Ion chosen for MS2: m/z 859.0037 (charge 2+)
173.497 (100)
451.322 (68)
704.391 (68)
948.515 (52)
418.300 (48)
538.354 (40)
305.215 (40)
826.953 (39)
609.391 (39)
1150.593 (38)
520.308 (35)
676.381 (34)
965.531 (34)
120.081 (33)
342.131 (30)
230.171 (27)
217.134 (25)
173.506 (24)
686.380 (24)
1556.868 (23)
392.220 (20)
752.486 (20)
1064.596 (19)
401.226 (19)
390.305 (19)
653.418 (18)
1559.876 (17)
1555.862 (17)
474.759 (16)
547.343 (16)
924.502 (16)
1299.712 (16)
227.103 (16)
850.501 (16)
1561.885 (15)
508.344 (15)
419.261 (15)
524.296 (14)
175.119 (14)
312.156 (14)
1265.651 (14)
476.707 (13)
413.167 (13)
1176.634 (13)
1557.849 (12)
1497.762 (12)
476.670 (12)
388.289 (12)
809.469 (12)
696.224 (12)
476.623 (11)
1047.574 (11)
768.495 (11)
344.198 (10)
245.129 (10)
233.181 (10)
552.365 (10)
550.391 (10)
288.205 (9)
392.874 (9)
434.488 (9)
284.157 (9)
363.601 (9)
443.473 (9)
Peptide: [TMTpro]-IEFGVDVTTK[TMTpro] - 0.99
Mods: a TMTpro tag on the N-terminus and a TMTpro tag on K10; Molecular formula: C66[13C]14H131N13[15N]4O23; Calculated monoisotopic mass: 1715.9955 Da; Precursor mass error: -1.5 ppm; Share of listed intensity explained: 25%; Cleavages seen: 7 of 9; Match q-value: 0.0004
Assigned peaks:
120.081,imm(F)
305.215,intact tag
390.305,a1+
418.300,b1+
451.322,y1+
547.343,b2+
552.365,y2+
653.418,y3+
752.486,y4+
850.501,b5+
965.531,b6+
1064.596,b7+
1299.712,y9+
Probable second peptide in the scan: [TMTpro]-NTPSPFVETFPEDAEASK[TMTpro]/3 at m/z 858.78, with b2+ 520.308, y2+ 538.354, y3+ 609.391, b4+ 704.391, y5+ 809.469, y6+ 924.502, b6+ 948.515, y8+ 1150.593

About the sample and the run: The sample was sourced from Mus musculus. Protease used: trypsin. Mass spectrometer: Orbitrap Fusion. Fragmentation method: HCD.